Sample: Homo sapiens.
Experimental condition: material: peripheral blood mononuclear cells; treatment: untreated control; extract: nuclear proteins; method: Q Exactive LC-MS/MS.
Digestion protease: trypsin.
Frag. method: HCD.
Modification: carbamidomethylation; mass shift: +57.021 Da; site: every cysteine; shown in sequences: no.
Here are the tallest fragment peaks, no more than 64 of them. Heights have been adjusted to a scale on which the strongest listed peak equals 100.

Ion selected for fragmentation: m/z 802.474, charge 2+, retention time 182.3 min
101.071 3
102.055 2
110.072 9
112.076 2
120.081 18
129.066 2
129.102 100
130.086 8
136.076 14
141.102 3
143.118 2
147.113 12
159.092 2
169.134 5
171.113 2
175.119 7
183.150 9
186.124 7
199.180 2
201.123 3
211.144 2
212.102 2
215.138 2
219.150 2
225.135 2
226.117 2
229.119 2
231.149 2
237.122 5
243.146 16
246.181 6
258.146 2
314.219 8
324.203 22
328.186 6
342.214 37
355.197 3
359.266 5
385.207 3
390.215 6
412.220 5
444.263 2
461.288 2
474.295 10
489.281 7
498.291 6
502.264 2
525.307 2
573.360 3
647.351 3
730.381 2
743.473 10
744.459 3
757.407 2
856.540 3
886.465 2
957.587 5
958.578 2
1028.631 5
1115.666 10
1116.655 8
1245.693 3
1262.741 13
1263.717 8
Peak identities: y1-H2O = 129.102, b4 = 342.214, b4-H2O = 324.203, imm F = 120.081, b3 = 243.146, y12 = 1262.741, y1 = 147.113, y4 = 474.295, y11 = 1115.666, y7 = 743.473, y1-NH3 = 130.086, a4 = 314.219, int GK = 186.124, b5 = 489.281, y2 = 246.181, int LVD = 328.186, y3 = 359.266, y10 = 1028.631, y9 = 957.587, int GLVD = 385.207, y5 = 573.360, int DI-CO = 201.123, b13 = 1245.693, y8 = 856.540, b7 = 647.351, int DI = 229.119, b3-NH3 = 226.117, b8-H2O = 730.381, a5 = 461.288, int LG = 171.113, b3-H2O = 225.135, int LG-CO = 143.118, int TL = 215.138
Proposed sequence: GGKVFSATLGLVDIVK
Probability: 0.99
Elemental formula: C74H126N18O21 | Calculated mass: 1602.9345 Da | From protein: Poly [ADP-ribose] polymerase 1 (PARP1, P09874) | Taxon: Homo sapiens | Residues whose order the peaks leave open: G1-K3, G10-L11